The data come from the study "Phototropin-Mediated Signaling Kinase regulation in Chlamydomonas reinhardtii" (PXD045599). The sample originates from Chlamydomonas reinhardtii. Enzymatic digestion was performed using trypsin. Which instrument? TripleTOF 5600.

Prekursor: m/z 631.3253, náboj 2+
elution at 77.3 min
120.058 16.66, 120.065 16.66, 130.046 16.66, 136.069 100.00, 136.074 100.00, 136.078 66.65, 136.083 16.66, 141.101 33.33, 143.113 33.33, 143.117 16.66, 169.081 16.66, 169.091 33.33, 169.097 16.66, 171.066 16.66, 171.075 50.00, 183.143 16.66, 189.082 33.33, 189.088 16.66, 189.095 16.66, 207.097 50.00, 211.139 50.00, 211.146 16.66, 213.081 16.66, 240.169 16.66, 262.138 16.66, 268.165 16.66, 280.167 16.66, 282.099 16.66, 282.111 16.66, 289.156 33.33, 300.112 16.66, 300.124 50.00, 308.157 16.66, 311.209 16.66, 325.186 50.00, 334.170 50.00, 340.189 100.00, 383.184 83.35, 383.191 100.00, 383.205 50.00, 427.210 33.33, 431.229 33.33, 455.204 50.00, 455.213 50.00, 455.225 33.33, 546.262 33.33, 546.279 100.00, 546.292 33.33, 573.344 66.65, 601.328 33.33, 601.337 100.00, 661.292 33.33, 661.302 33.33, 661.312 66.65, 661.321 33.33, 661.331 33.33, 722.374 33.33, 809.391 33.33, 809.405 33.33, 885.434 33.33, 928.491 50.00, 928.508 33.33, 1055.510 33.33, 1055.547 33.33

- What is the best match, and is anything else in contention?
  1. GIYPAVDPLEST (99%)

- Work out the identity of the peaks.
  120.065 -> y(1), 136.074 -> imm. Y, 143.117 -> a(2), 189.088 -> y(2)-H2O, 207.097 -> y(2), 268.165 -> internal-PAV, 334.170 -> b(3), 340.189 -> internal-PLE, 383.191 -> internal-PAVD, 431.229 -> b(4), 455.213 -> internal-DPLE, 546.279 -> y(5), 601.337 -> b(6), 661.302 -> y(6), 1055.547 -> b(10)

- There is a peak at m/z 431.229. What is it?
  Peak m/z 431.229 -> b(4): the first 4 residues (GIYP), charge 1+.